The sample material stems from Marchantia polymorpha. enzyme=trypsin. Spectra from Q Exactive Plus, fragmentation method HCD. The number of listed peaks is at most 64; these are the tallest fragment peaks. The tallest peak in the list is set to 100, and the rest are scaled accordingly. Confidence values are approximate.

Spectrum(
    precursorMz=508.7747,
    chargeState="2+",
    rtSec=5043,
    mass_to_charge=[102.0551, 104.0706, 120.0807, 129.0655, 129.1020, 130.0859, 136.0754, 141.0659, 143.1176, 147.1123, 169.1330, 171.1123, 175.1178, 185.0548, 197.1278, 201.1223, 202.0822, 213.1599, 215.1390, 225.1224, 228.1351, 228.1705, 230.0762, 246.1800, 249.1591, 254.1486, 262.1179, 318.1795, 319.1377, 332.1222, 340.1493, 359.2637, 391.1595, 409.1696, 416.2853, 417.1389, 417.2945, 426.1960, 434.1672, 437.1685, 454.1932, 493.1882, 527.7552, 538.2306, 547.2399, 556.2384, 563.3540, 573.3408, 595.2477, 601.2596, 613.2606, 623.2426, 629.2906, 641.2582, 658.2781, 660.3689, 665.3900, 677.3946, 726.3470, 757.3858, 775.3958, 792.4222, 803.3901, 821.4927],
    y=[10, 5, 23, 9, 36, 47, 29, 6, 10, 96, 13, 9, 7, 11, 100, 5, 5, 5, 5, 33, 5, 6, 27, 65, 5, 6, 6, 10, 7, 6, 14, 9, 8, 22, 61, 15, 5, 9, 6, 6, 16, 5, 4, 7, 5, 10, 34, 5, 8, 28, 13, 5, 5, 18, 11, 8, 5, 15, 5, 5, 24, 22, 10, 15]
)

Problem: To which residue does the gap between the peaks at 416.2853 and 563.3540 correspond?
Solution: Spacing 147.0687 -> phenylalanine (F), residue mass 147.0684.

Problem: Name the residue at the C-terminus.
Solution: The residue is lysine (K).

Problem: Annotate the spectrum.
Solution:
147.1123: y1
246.1800: y2
359.2637: y3
416.2853: y4
563.3540: y5
677.3946: y6
792.4222: y7
225.1224: b2
340.1493: b3
454.1932: b4
601.2596: b5
658.2781: b6
129.1020: y1-18
130.0859: y1-17
228.1705: y2-18
660.3689: y6-17
775.3958: y7-17
437.1685: b4-17
641.2582: b6-17
197.1278: a2
426.1960: a4
143.1176: internal GI-28
171.1123: internal GI
202.0822: internal DN-28
213.1599: internal IV
230.0762: internal DN
262.1179: internal NF
318.1795: internal FGI
319.1377: internal NFG
434.1672: internal DNFG
120.0807: immonium F

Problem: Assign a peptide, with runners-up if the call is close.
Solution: (-17.03)-QLDNFGIVK
Confidence: secure, 99%
Alternatives: nothing close

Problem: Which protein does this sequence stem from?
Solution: GDSL esterase/lipase (AXG93_1154s1020, A0A176WR89), residues 135 to 143.